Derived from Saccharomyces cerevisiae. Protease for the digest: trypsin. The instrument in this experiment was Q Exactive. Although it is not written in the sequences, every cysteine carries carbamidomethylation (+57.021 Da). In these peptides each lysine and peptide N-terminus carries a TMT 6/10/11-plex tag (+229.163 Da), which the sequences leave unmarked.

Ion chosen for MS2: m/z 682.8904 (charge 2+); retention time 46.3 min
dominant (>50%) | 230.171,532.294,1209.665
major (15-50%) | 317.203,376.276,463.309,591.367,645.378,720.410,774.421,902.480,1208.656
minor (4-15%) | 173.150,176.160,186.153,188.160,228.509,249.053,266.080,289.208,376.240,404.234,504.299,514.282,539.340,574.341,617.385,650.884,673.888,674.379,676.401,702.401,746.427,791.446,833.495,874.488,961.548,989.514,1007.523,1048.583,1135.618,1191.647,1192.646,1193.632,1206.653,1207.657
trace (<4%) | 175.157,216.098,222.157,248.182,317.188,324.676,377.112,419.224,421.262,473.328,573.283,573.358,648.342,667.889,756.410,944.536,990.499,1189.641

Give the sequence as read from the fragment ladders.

In neutral form, the 2+ precursor at m/z 682.8904 has a mass of 1363.766 Da.

y series read C-terminus first; origin at water plus a proton (19.018):
y1 376.276: +357.258 = K(+229.16)
y2 463.309: +87.033 = S
y3 591.367: +128.058 = Q
y4 720.410: +129.043 = E
y5 833.495: +113.085 = L/I
y6 961.548: +128.053 = Q
y7 1048.583: +87.035 = S
Subtracting the last y ion from MH+: 316.19 = S with the terminal +229.16

Starting from a proton (1.007), the b series reads from the N-terminus:
b1 317.203: +316.196 = S with the terminal +229.16
b2 404.234: +87.031 = S
b3 532.294: +128.060 = Q
b4 645.378: +113.084 = L/I
b5 774.421: +129.043 = E
b6 902.480: +128.059 = Q
b7 989.514: +87.034 = S
Last b ion to MH+ minus water: 357.25 = K(+229.16)

Calculated mass 1363.771 Da; matched peptide SSQIEQSK. The ladders do not distinguish L from I.

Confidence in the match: almost certain, 99%
Ions assigned:
216.10  SQ internal
230.17  cleaved tag
289.21  a1+
317.20  b1+
376.24  a2+
376.28  y1+
404.23  b2+
463.31  y2+
504.30  a3+
514.28  b3-H2O+
532.29  b3+
573.36  y3-H2O+
574.34  y3-NH3+
591.37  y3+
617.39  a4+
645.38  b4+
673.89  precursor-H2O++
674.38  precursor-NH3++
702.40  y4-H2O+
720.41  y4+
746.43  a5+
756.41  b5-H2O+
774.42  b5+
833.50  y5+
874.49  a6+
902.48  b6+
961.55  y6+
989.51  b7+
1048.58  y7+